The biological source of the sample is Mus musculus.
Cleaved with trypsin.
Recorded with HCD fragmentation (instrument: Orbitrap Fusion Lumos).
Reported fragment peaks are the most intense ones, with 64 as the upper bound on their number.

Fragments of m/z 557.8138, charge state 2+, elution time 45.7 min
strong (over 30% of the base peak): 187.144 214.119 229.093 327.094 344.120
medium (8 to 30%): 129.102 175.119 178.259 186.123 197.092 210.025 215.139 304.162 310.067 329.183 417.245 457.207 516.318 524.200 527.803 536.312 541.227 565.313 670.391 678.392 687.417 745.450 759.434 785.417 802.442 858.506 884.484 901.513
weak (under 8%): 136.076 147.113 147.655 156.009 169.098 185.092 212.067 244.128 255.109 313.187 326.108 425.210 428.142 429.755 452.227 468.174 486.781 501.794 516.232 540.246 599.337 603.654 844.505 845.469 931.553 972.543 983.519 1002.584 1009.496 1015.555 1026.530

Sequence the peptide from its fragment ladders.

Precursor m/z 557.8138 at 2+ works out to 1113.613 Da neutral mass.

Series: y; read from: C-terminus; start: water plus a proton (19.018):
y1 175.119: +156.101 = R
y2 304.162: +129.043 = E
y3 417.245: +113.083 = L/I
y4 516.318: +99.073 = V
y5 687.417: +171.099 = K(+43.01)
y6 802.442: +115.025 = D
y7 901.513: +99.071 = V
y8 1015.555: +114.042 = N
Subtracting the last y ion from MH+: 99.07 = V

Reading from the N-terminal end, the b series starts at a proton (1.007):
b2 214.119: +213.112 = maybe G + R, or N + V; order not shown
b3 313.187: +99.068 = V

The matching sequence is VNVDK(carb)VLER, which has a calculated mass of 1113.614 Da. The ladders do not distinguish L from I.

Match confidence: 90%
Fragment assignments: 214.119 -> b2, 802.442 -> y6, 901.513 -> y7, 785.417 -> y6-NH3, 884.484 -> y7-NH3, 417.245 -> y3, 186.123 -> a2, 516.318 -> y4, 175.119 -> y1, 304.162 -> y2, 687.417 -> y5, 197.092 -> b2-NH3, 670.391 -> y5-NH3, 1015.555 -> y8, 313.187 -> b3